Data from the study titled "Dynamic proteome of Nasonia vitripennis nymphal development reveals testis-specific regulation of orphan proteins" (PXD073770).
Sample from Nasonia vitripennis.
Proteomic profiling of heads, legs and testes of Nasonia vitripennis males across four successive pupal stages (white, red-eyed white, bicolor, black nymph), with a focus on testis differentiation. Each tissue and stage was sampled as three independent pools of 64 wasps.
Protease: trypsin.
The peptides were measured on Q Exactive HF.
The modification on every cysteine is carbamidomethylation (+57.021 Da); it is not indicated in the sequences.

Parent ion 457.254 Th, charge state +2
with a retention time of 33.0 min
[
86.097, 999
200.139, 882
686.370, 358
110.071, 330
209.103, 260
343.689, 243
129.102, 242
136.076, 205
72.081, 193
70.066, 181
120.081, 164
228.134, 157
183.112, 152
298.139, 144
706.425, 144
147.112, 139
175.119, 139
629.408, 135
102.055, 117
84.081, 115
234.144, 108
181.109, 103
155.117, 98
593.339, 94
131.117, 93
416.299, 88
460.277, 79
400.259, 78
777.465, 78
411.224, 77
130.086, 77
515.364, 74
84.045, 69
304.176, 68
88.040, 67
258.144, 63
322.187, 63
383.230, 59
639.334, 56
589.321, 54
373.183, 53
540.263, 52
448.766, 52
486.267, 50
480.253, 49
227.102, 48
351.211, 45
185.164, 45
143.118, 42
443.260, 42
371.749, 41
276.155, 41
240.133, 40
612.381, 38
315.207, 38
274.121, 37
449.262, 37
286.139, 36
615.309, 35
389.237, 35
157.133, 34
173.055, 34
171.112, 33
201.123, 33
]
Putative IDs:
- NLPEAIEK 99%
Mods: none
Calculated monoisotopic mass: 912.4916 Da
Intensity explained: 53%
Backbone bonds with an ion: 6 of 7
Species: Nasonia vitripennis
Neutral mass: 912.493 Da
Residues whose order the peaks leave open: N1-L2
Explained peaks: 70.066: Imm-P, 84.045: Imm-E-H2O, 84.081: Imm-K-NH3, 86.097: Imm-L/I, 102.055: Imm-E, 129.102: y1-H2O, 130.086: y1-NH3, 147.112: y1, 200.139: a2, 227.102: PE internal, 228.134: b2, 258.144: y2-H2O, 276.155: y2, 298.139: PEA internal, 343.689: y6²⁺, 389.237: y3, 411.224: LPEA internal, 460.277: y4, 540.263: PEAIE internal, 589.321: y5, 686.370: y6